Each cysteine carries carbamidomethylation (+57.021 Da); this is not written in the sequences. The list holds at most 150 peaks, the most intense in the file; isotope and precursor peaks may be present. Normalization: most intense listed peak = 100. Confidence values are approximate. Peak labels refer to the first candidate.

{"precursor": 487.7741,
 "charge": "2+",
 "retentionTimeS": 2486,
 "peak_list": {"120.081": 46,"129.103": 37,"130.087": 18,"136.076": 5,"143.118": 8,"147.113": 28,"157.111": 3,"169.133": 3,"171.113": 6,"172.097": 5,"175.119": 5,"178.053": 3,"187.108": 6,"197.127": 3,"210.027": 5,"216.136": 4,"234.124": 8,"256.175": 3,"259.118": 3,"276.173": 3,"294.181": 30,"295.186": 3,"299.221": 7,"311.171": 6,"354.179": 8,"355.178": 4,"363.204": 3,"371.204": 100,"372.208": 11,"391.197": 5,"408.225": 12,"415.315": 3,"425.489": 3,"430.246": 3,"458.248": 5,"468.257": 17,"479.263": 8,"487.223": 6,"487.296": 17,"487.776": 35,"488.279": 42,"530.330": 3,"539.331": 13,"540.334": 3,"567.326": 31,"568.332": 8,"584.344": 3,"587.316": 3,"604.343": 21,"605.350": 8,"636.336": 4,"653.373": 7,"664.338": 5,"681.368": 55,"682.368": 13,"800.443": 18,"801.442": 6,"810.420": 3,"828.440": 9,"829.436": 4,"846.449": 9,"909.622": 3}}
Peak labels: 147.113 y1; 294.181 y2; 408.225 y3; 604.343 y5; 256.175 b2; 371.204 b3; 468.257 b4; 567.326 b5; 681.368 b6; 828.440 b7; 129.103 y1-H2O; 130.087 y1-NH3; 276.173 y2-H2O; 391.197 y3-NH3; 587.316 y5-NH3; 354.179 b3-NH3; 664.338 b6-NH3; 810.420 b7-H2O; 539.331 a5; 653.373 a6; 800.443 a7; 479.263 precursor-NH3++; 487.776 precursor++; 169.133 int(PV-CO); 197.127 int(PV); 311.171 int(PVN); 120.081 imm F; 295.186 y2 M+1; 372.208 b3 M+1; 488.279 precursor++ M+1; 540.334 a5 M+1; 568.332 b5 M+1; 605.350 y5 M+1; 682.368 b6 M+1; 801.442 a7 M+1
Plausible peptides:
1. RVDPVNFK (99%)
Mods: none
Calculated mass: 973.5345 Da
Precursor mass error: -0.9 ppm
Explained intensity: 82%
Cleavages seen: 6 of 7
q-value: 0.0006
Cleavage: one end was not made by the enzyme

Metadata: The sample was obtained from Homo sapiens. Recorded for this sample: material: subcutaneous abdominal adipose tissue; clinical group: morbid obesity; time: baseline (at surgery). The peptides come from proteins digested with trypsin. MS/MS on Q Exactive HF, fragmentation by HCD.